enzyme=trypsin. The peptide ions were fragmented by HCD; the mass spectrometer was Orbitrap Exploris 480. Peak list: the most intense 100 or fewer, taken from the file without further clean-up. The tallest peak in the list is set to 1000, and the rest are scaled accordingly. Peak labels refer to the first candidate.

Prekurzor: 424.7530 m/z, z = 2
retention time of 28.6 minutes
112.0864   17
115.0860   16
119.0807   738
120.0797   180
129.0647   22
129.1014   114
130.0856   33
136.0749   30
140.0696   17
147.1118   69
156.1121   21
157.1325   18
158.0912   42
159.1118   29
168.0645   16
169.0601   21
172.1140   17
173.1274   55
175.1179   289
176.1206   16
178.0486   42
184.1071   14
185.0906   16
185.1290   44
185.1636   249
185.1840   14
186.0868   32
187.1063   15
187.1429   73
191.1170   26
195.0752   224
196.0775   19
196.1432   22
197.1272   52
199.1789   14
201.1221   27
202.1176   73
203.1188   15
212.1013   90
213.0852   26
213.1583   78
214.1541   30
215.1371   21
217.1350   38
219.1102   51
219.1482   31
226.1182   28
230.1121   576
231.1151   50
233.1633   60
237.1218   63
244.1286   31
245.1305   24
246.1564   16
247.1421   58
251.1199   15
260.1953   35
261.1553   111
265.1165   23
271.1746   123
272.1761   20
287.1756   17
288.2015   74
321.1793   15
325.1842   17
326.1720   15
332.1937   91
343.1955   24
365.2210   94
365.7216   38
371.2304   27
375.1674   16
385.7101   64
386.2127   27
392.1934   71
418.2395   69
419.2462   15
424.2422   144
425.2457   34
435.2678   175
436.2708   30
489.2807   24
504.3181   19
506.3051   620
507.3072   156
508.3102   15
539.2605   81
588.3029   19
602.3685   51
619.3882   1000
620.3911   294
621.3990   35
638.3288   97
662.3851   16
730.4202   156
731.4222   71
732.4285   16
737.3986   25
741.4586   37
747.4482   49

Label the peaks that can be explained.
112.09 → Imm-R-NH3
120.08 → Imm-F
157.13 → int IA-CO
158.09 → y1-NH3
175.12 → y1
176.12 → y1 13C
185.13 → int IA
191.12 → int AF-CO
202.12 → a2
203.12 → a2 13C
212.10 → b2-H2O
213.09 → b2-NH3
219.11 → int AF
230.11 → b2
231.12 → b2 13C
271.17 → y2-NH3
272.18 → y2-NH3 13C
288.20 → y2
325.18 → b3-H2O
326.17 → b3-NH3
332.19 → int IAF
343.20 → b3
418.24 → y3-NH3
419.25 → y3-NH3 13C
435.27 → y3
436.27 → y3 13C
489.28 → y4-NH3
506.31 → y4
507.31 → y4 13C
508.31 → y4 13C2
602.37 → y5-NH3
619.39 → y5
620.39 → y5 13C
621.40 → y5 13C2
730.42 → y6-NH3
731.42 → y6-NH3 13C
732.43 → y6-NH3 13C2
747.45 → y6

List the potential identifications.
TQIAFIR
ID confidence: 0.99
Close rivals: nothing close
Another precursor seems to contribute: LVVFMNK, charge 2, m/z 425.75; its peaks: y1 147.11, b2 213.16, y2 261.16, y3 392.19, y4 539.26, y5 638.33, y6 737.40